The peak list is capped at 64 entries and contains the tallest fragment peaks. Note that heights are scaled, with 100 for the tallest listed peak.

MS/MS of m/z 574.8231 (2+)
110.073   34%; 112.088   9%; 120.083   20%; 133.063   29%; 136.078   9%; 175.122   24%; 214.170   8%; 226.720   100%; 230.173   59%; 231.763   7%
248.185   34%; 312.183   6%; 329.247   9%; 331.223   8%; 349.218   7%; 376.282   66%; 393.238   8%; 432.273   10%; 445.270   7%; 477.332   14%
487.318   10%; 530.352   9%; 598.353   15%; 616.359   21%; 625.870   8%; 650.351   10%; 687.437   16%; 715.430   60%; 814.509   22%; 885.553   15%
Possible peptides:
1. (+229.16)-TTPSVVAMN (99%)
Modified residues: a TMT 6/10/11-plex tag on the N-terminus
Calculated monoisotopic mass: 1147.6110 Da
Error: +18.0 ppm
Peptide ends: one end was not made by the enzyme
Order not fixed by the main ion series: P3-S4
Peak assignments: y1 133.063, tag ion 230.173, b1 331.223, b2 432.273, b4-H2O 598.353, b4 616.359, a5 687.437, b5 715.430, b6 814.509, b7 885.553

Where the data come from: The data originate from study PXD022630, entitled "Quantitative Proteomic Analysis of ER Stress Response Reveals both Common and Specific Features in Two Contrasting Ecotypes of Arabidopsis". Sample: Arabidopsis thaliana. Experimental condition: material: whole seedlings. Protease: trypsin. Spectra from Q Exactive, fragmentation method HCD.